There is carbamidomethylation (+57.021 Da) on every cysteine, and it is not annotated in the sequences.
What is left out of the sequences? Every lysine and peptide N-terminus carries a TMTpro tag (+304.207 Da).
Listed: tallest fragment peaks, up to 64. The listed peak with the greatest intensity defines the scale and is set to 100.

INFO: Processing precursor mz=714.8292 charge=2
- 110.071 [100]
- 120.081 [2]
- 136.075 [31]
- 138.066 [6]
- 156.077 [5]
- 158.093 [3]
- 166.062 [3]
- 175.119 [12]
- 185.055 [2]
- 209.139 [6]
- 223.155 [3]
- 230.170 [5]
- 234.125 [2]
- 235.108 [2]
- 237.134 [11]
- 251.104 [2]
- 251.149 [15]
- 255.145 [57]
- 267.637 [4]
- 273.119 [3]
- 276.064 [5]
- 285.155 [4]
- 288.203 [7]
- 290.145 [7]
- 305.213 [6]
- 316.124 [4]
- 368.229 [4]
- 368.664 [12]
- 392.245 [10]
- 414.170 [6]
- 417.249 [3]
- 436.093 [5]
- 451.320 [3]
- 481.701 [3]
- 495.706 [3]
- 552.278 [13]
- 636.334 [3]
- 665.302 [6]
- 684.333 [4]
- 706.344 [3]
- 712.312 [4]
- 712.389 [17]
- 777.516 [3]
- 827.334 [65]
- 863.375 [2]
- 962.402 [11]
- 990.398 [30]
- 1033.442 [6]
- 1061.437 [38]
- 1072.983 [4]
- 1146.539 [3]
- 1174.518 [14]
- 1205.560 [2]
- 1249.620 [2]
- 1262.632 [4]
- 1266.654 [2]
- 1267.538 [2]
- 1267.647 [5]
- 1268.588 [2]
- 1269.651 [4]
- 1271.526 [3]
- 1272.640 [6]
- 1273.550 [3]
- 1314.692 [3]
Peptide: SCCDYALHV (0.99)
Mass error: -4.2 ppm | Share of listed intensity explained: 69% | Bond coverage: 7 of 8 | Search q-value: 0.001 | Protein match: Dihydropyrimidinase-related protein 3 (DPYSL3, Q14195) | Location: 131-139 | Organism: Homo sapiens | Termini: one end was not made by the enzyme | Stretches of unproven order: H8-V9
Annotated peaks:
- 110.071 [100] "Imm-H"
- 120.081 [2] "unknown"
- 136.075 [31] "Imm-Y"
- 138.066 [6] "unknown"
- 156.077 [5] "unknown"
- 158.093 [3] "unknown"
- 166.062 [3] "unknown"
- 175.119 [12] "unknown"
- 185.055 [2] "unknown"
- 209.139 [6] "unknown"
- 223.155 [3] "internal LH-CO"
- 230.170 [5] "unknown"
- 234.125 [2] "unknown"
- 235.108 [2] "internal YA"
- 237.134 [11] "y2-H2O"
- 251.104 [2] "unknown"
- 251.149 [15] "internal LH"
- 255.145 [57] "y2"
- 267.637 [4] "unknown"
- 273.119 [3] "unknown"
- 276.064 [5] "internal CD"
- 285.155 [4] "unknown"
- 288.203 [7] "unknown"
- 290.145 [7] "unknown"
- 305.213 [6] "tag ion"
- 316.124 [4] "unknown"
- 368.229 [4] "y3"
- 368.664 [12] "unknown"
- 392.245 [10] "b1"
- 414.170 [6] "unknown"
- 417.249 [3] "unknown"
- 436.093 [5] "internal CCD"
- 451.320 [3] "unknown"
- 481.701 [3] "unknown"
- 495.706 [3] "unknown"
- 552.278 [13] "b2"
- 636.334 [3] "unknown"
- 665.302 [6] "unknown"
- 684.333 [4] "unknown"
- 706.344 [3] "unknown"
- 712.312 [4] "b3"
- 712.389 [17] "unknown"
- 777.516 [3] "unknown"
- 827.334 [65] "b4"
- 863.375 [2] "unknown"
- 962.402 [11] "a5"
- 990.398 [30] "b5"
- 1033.442 [6] "a6"
- 1061.437 [38] "b6"
- 1072.983 [4] "unknown"
- 1146.539 [3] "unknown"
- 1174.518 [14] "b7"
- 1205.560 [2] "unknown"
- 1249.620 [2] "unknown"
- 1262.632 [4] "unknown"
- 1266.654 [2] "unknown"
- 1267.538 [2] "unknown"
- 1267.647 [5] "unknown"
- 1268.588 [2] "unknown"
- 1269.651 [4] "unknown"
- 1271.526 [3] "unknown"
- 1272.640 [6] "unknown"
- 1273.550 [3] "unknown"
- 1314.692 [3] "unknown"

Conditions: The biological material was derived from Homo sapiens. Experimental condition: run type: fraction series; material: spinal cord tissue; extract: high-pH reversed-phase peptide fraction; fraction: 55. Peptides were produced with trypsin as the protease. Instrument: Orbitrap Astral; fragmentation: HCD.